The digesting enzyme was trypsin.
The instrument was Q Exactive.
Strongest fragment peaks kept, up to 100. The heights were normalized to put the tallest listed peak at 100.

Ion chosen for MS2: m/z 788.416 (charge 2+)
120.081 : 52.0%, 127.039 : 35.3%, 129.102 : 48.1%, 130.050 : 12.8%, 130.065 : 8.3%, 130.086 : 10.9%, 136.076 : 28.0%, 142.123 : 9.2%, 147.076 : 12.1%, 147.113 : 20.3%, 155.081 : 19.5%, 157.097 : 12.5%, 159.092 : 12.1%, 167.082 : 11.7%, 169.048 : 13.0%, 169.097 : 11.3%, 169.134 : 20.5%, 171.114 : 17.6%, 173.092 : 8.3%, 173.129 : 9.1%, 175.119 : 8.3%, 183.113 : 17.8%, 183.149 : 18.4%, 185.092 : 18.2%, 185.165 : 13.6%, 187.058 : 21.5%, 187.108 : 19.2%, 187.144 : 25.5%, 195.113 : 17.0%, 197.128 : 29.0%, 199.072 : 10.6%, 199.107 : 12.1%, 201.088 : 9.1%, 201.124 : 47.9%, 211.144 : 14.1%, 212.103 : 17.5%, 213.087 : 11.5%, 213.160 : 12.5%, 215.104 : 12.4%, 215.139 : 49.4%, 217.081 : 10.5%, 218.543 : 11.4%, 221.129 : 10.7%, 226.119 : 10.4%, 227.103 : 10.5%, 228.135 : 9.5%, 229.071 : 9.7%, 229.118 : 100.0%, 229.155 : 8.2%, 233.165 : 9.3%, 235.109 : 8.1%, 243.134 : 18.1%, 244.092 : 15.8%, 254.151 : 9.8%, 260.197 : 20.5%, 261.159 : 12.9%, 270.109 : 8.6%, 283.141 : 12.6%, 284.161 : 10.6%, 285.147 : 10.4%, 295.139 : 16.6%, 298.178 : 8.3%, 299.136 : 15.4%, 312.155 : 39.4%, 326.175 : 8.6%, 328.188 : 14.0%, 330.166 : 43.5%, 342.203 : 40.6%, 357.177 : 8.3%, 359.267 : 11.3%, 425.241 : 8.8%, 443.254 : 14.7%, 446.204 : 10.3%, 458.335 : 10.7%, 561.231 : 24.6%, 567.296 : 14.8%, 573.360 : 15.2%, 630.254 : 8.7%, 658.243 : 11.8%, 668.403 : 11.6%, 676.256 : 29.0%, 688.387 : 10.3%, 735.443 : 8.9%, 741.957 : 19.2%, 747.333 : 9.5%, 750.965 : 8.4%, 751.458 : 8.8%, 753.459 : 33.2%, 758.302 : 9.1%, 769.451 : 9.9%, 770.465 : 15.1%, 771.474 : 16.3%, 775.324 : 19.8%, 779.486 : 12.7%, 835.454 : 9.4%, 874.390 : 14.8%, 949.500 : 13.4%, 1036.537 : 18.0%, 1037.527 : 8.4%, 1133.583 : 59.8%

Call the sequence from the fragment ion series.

Precursor m/z = 788.416, charge = 2+, neutral mass = 1574.817 Da.

The y ladder begins at 19.018 (water plus a proton) and is read from the C-terminus:
y1 147.113: +128.095 = K
y2 260.197: +113.084 = L/I
y3 359.267: +99.070 = V
y4 458.335: +99.068 = V
y5 573.360: +115.025 = D
y6 688.387: +115.027 = D
y7 835.454: +147.067 = F
y8 949.500: +114.046 = N
y9 1036.537: +87.037 = S
y10 1133.583: +97.046 = P
What is left from the last y ion to MH+: 442.24 = an open gap

b series, N-terminal residue first, counted from a proton (1.007):
b2 229.118: +228.111 = a gap that could be D + L/I, or E + V, or M + P
b3 342.203: +113.085 = L/I
b4 443.254: +101.051 = T

Reading, N- to C-terminus: <228.111>LTPSNFDDVVLK (unresolved stretches are given as masses). Mass does not tell L from I, so L stands for either.

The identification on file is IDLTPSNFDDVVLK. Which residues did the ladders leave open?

228.111 = ID (calculated 228.111)
Calculated mass 1574.819 Da; observed 1574.817 Da.

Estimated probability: 0.99
Ions assigned: 147.113 -> y(1), 260.197 -> y(2), 359.267 -> y(3), 458.335 -> y(4), 573.360 -> y(5), 688.387 -> y(6), 835.454 -> y(7), 949.500 -> y(8), 1036.537 -> y(9), 1133.583 -> y(10), 567.296 -> y(10)++, 229.118 -> b(2), 342.203 -> b(3), 443.254 -> b(4), 129.102 -> y(1)-H2O, 130.086 -> y(1)-NH3, 425.241 -> b(4)-H2O, 201.124 -> a(2), 299.136 -> int(PSN), 312.155 -> int(DLT-H2O), 330.166 -> int(DLT), 446.204 -> int(PSNF), 561.231 -> int(PSNFD), 676.256 -> int(PSNFDD), 120.081 -> F immonium